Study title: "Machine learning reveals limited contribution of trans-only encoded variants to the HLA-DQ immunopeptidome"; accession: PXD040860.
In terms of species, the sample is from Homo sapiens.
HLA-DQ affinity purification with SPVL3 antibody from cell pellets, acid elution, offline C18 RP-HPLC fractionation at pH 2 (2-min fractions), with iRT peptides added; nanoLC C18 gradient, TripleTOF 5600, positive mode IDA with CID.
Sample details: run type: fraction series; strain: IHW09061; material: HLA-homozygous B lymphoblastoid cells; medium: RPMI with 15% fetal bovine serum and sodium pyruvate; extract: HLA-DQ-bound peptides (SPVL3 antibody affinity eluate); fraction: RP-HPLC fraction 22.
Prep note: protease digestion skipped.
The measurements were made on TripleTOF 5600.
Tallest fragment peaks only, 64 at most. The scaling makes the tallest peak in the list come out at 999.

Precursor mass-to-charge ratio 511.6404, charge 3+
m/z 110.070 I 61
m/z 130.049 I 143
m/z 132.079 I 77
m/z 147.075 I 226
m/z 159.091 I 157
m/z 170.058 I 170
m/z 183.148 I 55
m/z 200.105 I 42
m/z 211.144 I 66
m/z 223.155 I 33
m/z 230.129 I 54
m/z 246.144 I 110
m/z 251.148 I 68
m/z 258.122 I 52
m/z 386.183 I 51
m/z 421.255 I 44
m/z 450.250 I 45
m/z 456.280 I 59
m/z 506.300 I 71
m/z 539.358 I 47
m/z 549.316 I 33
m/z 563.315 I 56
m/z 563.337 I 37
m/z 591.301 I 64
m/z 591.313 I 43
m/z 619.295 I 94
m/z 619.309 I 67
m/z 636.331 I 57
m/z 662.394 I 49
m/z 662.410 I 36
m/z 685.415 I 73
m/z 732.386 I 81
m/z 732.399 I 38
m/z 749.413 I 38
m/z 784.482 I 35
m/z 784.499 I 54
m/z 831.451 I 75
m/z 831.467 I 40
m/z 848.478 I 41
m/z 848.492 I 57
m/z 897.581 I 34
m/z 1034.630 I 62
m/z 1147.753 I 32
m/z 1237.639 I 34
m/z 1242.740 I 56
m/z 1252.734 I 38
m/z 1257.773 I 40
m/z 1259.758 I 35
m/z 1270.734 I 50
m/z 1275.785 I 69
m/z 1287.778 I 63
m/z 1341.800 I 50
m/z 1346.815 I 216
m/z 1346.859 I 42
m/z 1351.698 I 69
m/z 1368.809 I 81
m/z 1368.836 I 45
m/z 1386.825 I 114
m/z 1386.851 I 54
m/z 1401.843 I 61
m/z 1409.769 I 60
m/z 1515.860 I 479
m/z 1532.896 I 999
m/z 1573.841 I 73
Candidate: WAQIHLVKTPLVQ (99%)
Mods: none
Elemental formula: C73H117N19O17
Monoisotopic mass: 1531.8875 Da
Mass error: +7.7 ppm
Explained intensity: 59%
Cleavages seen: 10 of 12
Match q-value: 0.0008
Protein match: Lysosomal alpha-mannosidase (MAN2B1, O00754)
Protein positions: 675-687
Protein's organism: Homo sapiens
Measured neutral mass: 1531.899 Da
Identified fragments:
- 110.070: imm. H
- 130.049: y1-NH3
- 147.075: y1
- 159.091: imm. W
- 230.129: a2
- 246.144: y2
- 258.122: b2
- 386.183: b3
- 450.250: AQIH internal
- 456.280: y4
- 619.295: b5-NH3
- 636.331: b5
- 685.415: y6
- 732.386: b6-NH3
- 749.413: b6
- 784.499: y7
- 831.451: b7-NH3
- 848.478: b7
- 897.581: y8
- 1034.630: y9
- 1147.753: y10
- 1257.773: y11-H2O
- 1259.758: a11
- 1270.734: b11-NH3
- 1275.785: y11
- 1287.778: b11
- 1346.815: y12
- 1368.809: b12-H2O
- 1386.825: b12
- 1532.896: prec